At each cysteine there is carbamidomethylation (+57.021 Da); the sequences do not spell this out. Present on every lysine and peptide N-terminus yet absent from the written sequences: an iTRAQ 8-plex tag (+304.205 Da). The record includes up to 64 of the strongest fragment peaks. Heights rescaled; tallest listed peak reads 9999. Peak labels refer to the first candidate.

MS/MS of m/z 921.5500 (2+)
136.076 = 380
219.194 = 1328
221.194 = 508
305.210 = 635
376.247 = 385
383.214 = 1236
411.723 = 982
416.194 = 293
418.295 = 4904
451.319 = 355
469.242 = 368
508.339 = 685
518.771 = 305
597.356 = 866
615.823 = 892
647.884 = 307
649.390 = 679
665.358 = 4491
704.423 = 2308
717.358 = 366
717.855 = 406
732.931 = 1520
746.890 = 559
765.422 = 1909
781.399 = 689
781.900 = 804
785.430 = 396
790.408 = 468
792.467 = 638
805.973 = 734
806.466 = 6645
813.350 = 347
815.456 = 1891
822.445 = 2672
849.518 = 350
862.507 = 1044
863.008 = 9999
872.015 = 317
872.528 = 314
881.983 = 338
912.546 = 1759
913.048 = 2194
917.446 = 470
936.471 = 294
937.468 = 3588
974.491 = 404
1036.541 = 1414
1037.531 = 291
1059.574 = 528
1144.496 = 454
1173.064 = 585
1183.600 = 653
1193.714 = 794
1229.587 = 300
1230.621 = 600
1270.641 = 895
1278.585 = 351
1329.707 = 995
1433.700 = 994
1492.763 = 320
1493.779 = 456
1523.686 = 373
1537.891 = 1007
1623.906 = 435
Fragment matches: 649.390 (y6), 376.247 (b1 +A), 1193.714 (b6), 597.356 (b6++), 647.884 (b7++ +T), 704.423 (b8++ +L), 732.931 (b9++ +G), 806.466 (b10++ +F), 863.008 (b11++ +L), 912.546 (parent-H2O++), 305.210 (intact tag), 913.048 (parent-H2O++ M+1)
Best hit: AKVNGDTLGFLV
ID confidence: 98%
Formula: C70[13C]14H140N20[15N]2O23
Precursor error: -1.0 ppm
Matched intensity: 38%
Precursor neutral mass: 1841.085 Da

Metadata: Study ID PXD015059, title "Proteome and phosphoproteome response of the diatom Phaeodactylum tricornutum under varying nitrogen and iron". Sample: Phaeodactylum tricornutum. The peptides result from digestion with trypsin. Data were collected on LTQ Orbitrap Velos.